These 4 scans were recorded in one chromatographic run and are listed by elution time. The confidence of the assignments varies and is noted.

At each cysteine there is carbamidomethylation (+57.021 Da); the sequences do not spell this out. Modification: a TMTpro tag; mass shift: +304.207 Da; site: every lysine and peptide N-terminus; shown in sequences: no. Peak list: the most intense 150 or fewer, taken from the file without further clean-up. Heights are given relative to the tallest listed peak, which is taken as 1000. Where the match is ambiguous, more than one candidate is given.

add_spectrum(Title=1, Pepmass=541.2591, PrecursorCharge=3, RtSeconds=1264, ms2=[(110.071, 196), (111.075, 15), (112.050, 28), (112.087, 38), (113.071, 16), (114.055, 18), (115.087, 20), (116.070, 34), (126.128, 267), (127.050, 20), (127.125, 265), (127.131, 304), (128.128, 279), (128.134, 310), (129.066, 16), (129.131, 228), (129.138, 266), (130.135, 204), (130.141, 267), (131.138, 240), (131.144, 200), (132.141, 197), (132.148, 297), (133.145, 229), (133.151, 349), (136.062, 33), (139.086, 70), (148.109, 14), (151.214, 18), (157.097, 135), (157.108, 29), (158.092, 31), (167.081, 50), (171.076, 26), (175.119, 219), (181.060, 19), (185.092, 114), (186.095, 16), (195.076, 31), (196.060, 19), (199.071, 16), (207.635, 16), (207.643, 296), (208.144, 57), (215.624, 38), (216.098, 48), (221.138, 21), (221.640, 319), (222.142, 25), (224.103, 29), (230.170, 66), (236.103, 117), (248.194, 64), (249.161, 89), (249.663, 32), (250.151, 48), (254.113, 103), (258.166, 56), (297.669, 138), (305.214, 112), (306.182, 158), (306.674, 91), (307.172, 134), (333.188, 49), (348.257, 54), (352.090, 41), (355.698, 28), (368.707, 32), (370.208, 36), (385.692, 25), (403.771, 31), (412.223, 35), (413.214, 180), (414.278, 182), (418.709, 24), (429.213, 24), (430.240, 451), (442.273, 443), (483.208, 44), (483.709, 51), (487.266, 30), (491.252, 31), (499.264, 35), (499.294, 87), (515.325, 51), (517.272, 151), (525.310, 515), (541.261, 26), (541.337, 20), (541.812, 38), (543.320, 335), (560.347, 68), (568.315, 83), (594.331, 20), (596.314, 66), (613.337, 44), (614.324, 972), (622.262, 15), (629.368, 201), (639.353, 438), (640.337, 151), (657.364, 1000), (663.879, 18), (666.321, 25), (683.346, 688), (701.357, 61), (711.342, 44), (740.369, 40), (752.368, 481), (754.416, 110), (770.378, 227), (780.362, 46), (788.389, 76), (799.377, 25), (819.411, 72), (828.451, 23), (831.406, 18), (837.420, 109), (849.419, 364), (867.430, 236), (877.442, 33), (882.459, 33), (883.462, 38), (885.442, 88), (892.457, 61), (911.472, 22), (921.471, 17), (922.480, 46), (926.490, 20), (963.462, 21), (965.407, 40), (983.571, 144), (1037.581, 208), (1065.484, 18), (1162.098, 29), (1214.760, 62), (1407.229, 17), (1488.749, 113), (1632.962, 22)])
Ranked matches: {"HTNPS(ph)SPSPGTR": "55%", "HTNPSS(ph)PSPGTR": "40%"}
These differ only in where the modification sits.
Protein match: Transforming growth factor, beta receptor associated protein 1 (Tgfbrap1, A0A0G2JV19)
Peaks accounted for (best match):
mz,ion
175.119,y1 +R
333.188,y3 +GT
430.240,y4 +P
215.624,y4(2+)
517.272,y5 +S
614.324,y6 +P
701.357,y7 +S
965.407,y9 +PS(ph)
483.208,y9(2+)
442.273,b1 +H
221.640,b1(2+)
543.320,b2 +T
657.364,b3 +N
754.416,b4 +P
157.108,y1-H2O
158.092,y1-NH3
413.214,y4-NH3
499.264,y5-H2O
596.314,y6-H2O
683.346,y7-H2O
770.378,y8-H3PO4
385.692,y8-H3PO4(2+)
867.430,y9-H3PO4
525.310,b2-H2O
639.353,b3-H2O
640.337,b3-NH3
368.707,b4-H2O(2+)
414.278,a1
515.325,a2
629.368,a3
541.261,precursor(3+)
157.097,int(SP-CO)
167.081,int(SP-H2O)
185.092,int(SP)
216.098,int(TN)
352.090,int(PS(ph)S)
110.071,immonium H
112.087,immonium R-NH3
305.214,intact tag
126.128,reporter ion
127.125,reporter ion
127.131,reporter ion
128.128,reporter ion
128.134,reporter ion
129.131,reporter ion
129.138,reporter ion
130.135,reporter ion
130.141,reporter ion
131.138,reporter ion
131.144,reporter ion
132.141,reporter ion
132.148,reporter ion
133.145,reporter ion
133.151,reporter ion
111.075,immonium H 13C
186.095,int(SP) 13C
222.142,b1(2+) 13C
483.709,y9(2+) 13C

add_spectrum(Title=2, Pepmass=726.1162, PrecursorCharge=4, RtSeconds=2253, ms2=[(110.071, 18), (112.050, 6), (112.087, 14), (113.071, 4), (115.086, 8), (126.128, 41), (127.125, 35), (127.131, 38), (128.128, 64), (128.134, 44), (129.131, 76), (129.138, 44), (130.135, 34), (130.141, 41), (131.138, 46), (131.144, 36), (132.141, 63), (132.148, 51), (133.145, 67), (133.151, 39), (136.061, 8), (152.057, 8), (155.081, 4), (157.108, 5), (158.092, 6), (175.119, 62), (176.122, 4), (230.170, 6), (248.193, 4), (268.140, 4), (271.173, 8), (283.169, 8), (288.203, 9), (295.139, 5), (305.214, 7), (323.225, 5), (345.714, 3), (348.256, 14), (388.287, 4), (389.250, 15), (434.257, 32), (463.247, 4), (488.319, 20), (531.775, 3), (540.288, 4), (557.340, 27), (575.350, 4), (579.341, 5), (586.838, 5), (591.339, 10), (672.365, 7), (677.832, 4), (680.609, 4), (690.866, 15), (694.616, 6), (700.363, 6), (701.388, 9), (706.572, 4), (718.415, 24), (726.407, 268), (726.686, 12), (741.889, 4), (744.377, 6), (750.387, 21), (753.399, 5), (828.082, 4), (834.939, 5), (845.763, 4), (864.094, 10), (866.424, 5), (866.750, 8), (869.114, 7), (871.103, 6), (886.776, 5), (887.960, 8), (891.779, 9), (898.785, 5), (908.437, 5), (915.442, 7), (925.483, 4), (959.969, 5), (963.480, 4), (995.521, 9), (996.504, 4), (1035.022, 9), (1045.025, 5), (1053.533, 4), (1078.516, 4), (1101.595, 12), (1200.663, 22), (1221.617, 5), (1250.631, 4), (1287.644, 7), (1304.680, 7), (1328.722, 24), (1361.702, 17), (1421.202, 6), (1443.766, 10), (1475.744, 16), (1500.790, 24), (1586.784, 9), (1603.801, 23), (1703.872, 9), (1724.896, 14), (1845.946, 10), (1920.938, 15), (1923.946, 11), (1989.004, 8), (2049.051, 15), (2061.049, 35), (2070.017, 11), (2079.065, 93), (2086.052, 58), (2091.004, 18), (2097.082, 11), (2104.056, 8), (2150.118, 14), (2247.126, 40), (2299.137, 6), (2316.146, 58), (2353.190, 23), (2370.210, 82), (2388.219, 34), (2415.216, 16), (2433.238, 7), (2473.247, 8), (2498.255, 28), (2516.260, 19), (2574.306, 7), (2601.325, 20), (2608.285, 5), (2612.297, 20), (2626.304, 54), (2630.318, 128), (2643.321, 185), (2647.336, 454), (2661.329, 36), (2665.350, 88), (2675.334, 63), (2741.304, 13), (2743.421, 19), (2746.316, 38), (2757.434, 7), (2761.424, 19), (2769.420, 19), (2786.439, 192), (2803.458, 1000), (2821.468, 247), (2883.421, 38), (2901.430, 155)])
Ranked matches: {"EQRPGSAAVQNGPAGHNRDS(ph)VTLR": "99%"}
Protein match: Raftlin lipid raft linker 1 (Rftn1, A0ABK0M184)
Residues whose order the peaks leave open: Q2-R3, P4-A8, N11-G15, H16-D19
Peaks accounted for:
mz,ion
175.119,y1 +R
288.203,y2 +L
389.250,y3 +T
488.319,y4 +V
434.257,b1 +E
718.415,b3 +QR
1101.595,b8
1200.663,b9 +V
1328.722,b10 +Q
1724.896,b15
2247.126,b19
157.108,y1-H2O
158.092,y1-NH3
271.173,y2-NH3
557.340,y5-H3PO4
672.365,y6-H3PO4
908.437,y7-H2O
540.288,y9-H3PO4(2+)
1304.680,y12-H3PO4
1361.702,y13-H3PO4
1475.744,y14-H3PO4
1603.801,y15-H3PO4
1989.004,y20-H3PO4
2086.052,y21-H3PO4
2370.210,y23-H3PO4
701.388,b3-NH3
741.889,b12-NH3(2+)
2316.146,b20-H3PO4
2415.216,b21-H3PO4
2516.260,b22-H3PO4
2901.430,precursor
110.071,immonium H
112.087,immonium R-NH3
305.214,intact tag
126.128,reporter ion
127.125,reporter ion
127.131,reporter ion
128.128,reporter ion
128.134,reporter ion
129.131,reporter ion
129.138,reporter ion
130.135,reporter ion
130.141,reporter ion
131.138,reporter ion
131.144,reporter ion
132.141,reporter ion
132.148,reporter ion
133.145,reporter ion
133.151,reporter ion
176.122,y1 13C

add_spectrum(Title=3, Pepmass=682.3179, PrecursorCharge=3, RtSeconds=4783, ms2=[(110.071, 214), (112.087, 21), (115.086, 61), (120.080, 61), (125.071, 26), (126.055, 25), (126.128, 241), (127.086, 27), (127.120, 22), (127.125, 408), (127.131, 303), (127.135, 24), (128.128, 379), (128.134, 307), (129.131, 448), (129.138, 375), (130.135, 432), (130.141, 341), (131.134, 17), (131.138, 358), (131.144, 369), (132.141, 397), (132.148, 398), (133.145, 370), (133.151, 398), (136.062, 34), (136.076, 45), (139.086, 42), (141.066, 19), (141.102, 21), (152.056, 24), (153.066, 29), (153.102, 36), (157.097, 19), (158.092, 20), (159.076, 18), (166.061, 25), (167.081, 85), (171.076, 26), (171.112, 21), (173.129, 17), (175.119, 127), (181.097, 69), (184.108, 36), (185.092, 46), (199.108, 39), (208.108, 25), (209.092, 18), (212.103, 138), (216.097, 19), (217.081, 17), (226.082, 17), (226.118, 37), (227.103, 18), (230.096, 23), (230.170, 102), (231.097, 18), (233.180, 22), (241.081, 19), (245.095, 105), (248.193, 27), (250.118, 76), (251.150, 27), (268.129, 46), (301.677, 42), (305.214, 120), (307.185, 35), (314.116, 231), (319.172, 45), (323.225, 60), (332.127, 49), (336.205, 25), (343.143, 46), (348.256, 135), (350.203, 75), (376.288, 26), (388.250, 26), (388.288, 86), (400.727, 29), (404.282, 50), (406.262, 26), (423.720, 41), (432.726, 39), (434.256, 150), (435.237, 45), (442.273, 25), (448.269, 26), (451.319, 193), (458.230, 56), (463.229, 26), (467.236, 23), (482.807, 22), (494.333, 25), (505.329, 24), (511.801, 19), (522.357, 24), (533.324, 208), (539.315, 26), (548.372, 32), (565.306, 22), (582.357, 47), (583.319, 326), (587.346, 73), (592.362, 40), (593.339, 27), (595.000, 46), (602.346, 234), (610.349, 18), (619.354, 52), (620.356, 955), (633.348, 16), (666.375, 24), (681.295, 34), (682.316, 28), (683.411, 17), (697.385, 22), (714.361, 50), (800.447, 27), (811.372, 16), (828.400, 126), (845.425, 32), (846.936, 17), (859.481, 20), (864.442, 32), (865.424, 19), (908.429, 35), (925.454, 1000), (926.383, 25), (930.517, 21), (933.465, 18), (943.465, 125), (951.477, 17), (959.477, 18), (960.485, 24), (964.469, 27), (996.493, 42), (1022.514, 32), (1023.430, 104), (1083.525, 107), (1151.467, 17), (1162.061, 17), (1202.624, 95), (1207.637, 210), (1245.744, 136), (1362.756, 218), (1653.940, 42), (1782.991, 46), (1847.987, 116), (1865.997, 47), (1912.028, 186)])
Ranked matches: {"EVSPM(ox)SAPNMPS(ph)IER": "99%"}
Protein match: Voltage-dependent R-type calcium channel subunit alpha-1E (Cacna1e, Q07652)
Residues whose order the peaks leave open: P4-M5, N9-E14
Peaks accounted for:
mz,ion
175.119,y1 +R
926.383,y7
1023.430,y8 +P
434.256,b1 +E
533.324,b2 +V
620.356,b3 +S
864.442,b5 +PM(ox)
951.477,b6 +S
1022.514,b7 +A
158.092,y1-NH3
583.319,y5-H3PO4
714.361,y6-H3PO4
828.400,y7-H3PO4
925.454,y8-H3PO4
463.229,y8-H3PO4(2+)
996.493,y9-H3PO4
1083.525,y10-H3PO4
602.346,b3-H2O
800.447,b5-CH4SO
933.465,b6-H2O
406.262,a1
505.329,a2
592.362,a3
682.316,precursor(3+)
141.066,int(SA-H2O)
157.097,int(SP-CO)
159.076,int(SA)
167.081,int(SP-H2O)
184.108,int(PN-CO)
185.092,int(SP)
212.103,int(PN)
245.095,int(PM(ox))
314.116,int(SPM(ox)-H2O)
332.127,int(SPM(ox))
343.143,int(PNM)
112.087,immonium R-NH3
305.214,intact tag
126.128,reporter ion
127.120,reporter ion
127.125,reporter ion
127.131,reporter ion
127.135,reporter ion
128.128,reporter ion
128.134,reporter ion
129.131,reporter ion
129.138,reporter ion
130.135,reporter ion
130.141,reporter ion
131.134,reporter ion
131.138,reporter ion
131.144,reporter ion
132.141,reporter ion
132.148,reporter ion
133.145,reporter ion
133.151,reporter ion

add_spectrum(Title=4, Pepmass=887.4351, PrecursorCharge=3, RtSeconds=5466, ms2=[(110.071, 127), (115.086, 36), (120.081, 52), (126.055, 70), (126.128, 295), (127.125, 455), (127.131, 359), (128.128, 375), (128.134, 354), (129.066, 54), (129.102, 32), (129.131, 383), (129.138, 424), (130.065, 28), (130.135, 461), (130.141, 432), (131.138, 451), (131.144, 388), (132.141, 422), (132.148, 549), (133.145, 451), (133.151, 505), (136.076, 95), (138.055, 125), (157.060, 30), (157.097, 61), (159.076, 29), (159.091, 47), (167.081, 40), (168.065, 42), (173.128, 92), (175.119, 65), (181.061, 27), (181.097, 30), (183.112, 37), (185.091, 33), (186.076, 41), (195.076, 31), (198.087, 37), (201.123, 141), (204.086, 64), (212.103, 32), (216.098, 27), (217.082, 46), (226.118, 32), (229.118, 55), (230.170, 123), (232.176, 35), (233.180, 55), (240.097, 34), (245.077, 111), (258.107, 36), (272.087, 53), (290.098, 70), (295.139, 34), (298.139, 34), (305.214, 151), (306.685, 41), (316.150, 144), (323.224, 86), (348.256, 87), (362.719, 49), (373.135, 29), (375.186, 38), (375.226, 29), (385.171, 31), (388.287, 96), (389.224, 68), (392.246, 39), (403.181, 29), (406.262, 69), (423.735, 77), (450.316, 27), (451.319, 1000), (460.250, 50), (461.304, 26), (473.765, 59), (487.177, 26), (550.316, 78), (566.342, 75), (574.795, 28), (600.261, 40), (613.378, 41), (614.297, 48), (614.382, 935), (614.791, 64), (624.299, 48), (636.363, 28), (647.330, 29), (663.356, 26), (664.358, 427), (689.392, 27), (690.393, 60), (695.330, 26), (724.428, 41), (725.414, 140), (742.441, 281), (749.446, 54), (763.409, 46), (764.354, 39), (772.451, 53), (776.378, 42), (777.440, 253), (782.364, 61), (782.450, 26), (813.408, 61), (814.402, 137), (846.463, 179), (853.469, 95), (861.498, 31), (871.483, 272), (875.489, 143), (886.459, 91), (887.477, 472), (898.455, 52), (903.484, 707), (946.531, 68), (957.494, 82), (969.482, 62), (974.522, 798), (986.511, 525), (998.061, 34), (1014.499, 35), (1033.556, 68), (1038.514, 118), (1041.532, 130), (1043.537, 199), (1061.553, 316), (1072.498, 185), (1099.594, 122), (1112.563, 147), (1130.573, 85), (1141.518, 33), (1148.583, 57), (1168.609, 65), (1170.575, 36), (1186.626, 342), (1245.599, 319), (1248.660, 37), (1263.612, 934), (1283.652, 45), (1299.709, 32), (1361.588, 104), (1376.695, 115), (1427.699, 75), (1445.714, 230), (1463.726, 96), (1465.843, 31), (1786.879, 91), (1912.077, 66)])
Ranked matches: {"TGSNIS(ph)GASSDISLDEQYK": "99%"}
Protein match: Oxysterol-binding protein (Osbp, D4A9D8)
Residues whose order the peaks leave open: G2-S3, S6-A8, S9-D11
Peaks accounted for:
mz,ion
451.319,y1 +K
614.382,y2 +Y
742.441,y3 +Q
871.483,y4 +E
986.511,y5 +D
1099.594,y6 +L
1186.626,y7 +S
1299.709,y8 +I
406.262,b1 +T
550.316,b3 +GS
664.358,b4 +N
777.440,b5 +I
1072.498,b8 +S(ph)GA
1361.588,b11 +SSD
724.428,y3-H2O
725.414,y3-NH3
853.469,y4-H2O
969.482,y5-NH3
1168.609,y7-H2O
647.330,b4-NH3
846.463,b6-H3PO4
903.484,b7-H3PO4
974.522,b8-H3PO4
1061.553,b9-H3PO4
1141.518,b9-H2O
1148.583,b10-H3PO4
1263.612,b11-H3PO4
1376.695,b12-H3PO4
1463.726,b13-H3PO4
636.363,a4
749.446,a5
129.066,int(GA)
159.076,int(AS)
173.128,int(IS-CO)
183.112,int(IS-H2O)
198.087,int(GAS-H2O)
201.123,int(IS)
216.098,int(GAS)
217.082,int(DE-CO)
229.118,int(DI)
240.097,int(EQ-H2O)
245.077,int(DE)
258.107,int(EQ)
272.087,int(SSD-H2O)
290.098,int(SSD)
298.139,int(SDI-H2O)
316.150,int(SDI)
373.135,int(DEQ)
403.181,int(SSDI)
136.076,immonium Y
305.214,intact tag
126.128,reporter ion
127.125,reporter ion
127.131,reporter ion
128.128,reporter ion
128.134,reporter ion
129.131,reporter ion
129.138,reporter ion
130.135,reporter ion
130.141,reporter ion
131.138,reporter ion
131.144,reporter ion
132.141,reporter ion
132.148,reporter ion
133.145,reporter ion
133.151,reporter ion

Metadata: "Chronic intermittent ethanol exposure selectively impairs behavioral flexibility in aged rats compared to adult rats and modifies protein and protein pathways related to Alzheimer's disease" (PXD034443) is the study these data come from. The sample material stems from Rattus norvegicus. Cleavage enzyme: trypsin. The measurements were made on Q Exactive HF.